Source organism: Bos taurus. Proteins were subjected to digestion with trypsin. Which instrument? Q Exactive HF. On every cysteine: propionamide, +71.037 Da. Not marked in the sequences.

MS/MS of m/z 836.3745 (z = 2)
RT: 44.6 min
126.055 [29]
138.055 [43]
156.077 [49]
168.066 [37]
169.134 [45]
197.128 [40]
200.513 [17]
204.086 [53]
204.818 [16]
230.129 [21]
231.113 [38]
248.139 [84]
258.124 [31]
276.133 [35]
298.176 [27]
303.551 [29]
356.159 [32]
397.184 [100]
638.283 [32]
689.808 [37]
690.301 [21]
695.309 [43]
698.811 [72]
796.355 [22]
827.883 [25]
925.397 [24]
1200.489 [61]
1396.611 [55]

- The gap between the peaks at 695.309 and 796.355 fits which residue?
  The gap comes to 101.046. The residue that fits is threonine (T), residue mass 101.048.

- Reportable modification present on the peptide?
  No.

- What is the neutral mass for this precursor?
  By the relation M = (m/z − 1.00728) × 2, M is 1670.734 Da.

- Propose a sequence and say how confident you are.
  QFPVTCETGPGSPSGH (99%)

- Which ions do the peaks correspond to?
  156.077: y1
397.184: y4
638.283: y7
695.309: y8
796.355: y9
925.397: y10
1200.489: y12
1396.611: y14
698.811: y14^2
276.133: b2
689.808: y14-H2O^2
258.124: b2-H2O
356.159: b3-NH3
248.139: a2
169.134: int. PV-CO
197.128: int. PV
298.176: int. PVT

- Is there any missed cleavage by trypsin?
  None present.

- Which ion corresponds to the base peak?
  That peak, m/z 397.184, is y4: the last 4 residues (PSGH), charge 1+.

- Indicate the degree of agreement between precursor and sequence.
  The calculated m/z comes out at 836.3752, for an error of -0.9 ppm.

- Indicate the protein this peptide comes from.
  Glucose-6-phosphatase catalytic subunit 1 (G6PC1, Q29RU6), residues 104 to 119.